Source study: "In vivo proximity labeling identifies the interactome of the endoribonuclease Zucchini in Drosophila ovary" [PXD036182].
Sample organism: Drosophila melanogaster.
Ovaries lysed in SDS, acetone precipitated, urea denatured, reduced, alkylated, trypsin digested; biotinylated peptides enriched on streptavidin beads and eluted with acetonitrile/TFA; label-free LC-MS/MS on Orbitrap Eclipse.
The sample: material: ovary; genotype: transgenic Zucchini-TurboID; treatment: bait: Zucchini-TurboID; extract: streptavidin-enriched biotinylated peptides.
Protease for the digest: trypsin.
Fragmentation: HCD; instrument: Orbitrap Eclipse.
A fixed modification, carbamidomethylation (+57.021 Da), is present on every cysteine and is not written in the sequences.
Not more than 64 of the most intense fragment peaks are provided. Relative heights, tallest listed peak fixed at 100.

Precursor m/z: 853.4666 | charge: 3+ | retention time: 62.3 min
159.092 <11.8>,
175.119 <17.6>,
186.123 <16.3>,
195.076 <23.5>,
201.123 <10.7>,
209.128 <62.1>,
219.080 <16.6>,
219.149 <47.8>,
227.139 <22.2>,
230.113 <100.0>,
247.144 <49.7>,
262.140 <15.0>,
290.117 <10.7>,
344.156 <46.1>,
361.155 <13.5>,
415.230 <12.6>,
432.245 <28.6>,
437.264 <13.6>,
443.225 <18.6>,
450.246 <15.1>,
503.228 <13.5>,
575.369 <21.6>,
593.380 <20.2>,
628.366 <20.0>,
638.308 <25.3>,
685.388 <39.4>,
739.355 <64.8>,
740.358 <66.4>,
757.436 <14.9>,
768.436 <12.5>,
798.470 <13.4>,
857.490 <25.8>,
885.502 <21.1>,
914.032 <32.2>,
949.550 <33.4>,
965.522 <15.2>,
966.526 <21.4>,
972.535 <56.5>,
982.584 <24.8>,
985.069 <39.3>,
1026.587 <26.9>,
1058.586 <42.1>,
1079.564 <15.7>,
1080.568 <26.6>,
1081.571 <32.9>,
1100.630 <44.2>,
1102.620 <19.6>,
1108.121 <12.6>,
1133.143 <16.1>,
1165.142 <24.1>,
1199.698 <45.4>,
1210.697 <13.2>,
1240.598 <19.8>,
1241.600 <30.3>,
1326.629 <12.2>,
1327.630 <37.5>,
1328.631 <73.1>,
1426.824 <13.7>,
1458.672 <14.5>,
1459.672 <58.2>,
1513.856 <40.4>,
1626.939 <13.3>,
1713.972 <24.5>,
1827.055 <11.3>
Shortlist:
* TQNVM(+15.99)AALSISNIVKSSLGPVGLDK [firm]
Bonds covered: 19 of 24 | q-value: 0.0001 | Organism: Drosophila melanogaster | Observed mass: 2557.378 Da
Explained peaks:
262.14: y2
432.25: y4
628.37: y6
685.39: y7
798.47: y8
885.50: y9
972.54: y10
1100.63: y11
1199.70: y12
1426.82: y14
1513.86: y15
757.44: y15 2+
1626.94: y16
1713.97: y17
857.49: y17 2+
1827.06: y18
914.03: y18 2+
949.55: y19 2+
985.07: y20 2+
1058.59: y21 2+
1108.12: y22 2+
1165.14: y23 2+
230.11: b2
344.16: b3
443.23: b4
1026.59: y21-CH4SO 2+
1133.14: y23-CH4SO 2+
415.23: a4
201.12: int(LS)
219.08: int(M(+15.99)A)
290.12: int(M(+15.99)AA)
361.16: int(NVM(+15.99))
Likely also present: VFMSCNLITGMFQR/2 at m/z 852.41, with y1 175.12, b2 247.14, y3 450.25, y5 638.31, y6 739.36, y8 965.52, y9 1079.56, y11 1326.63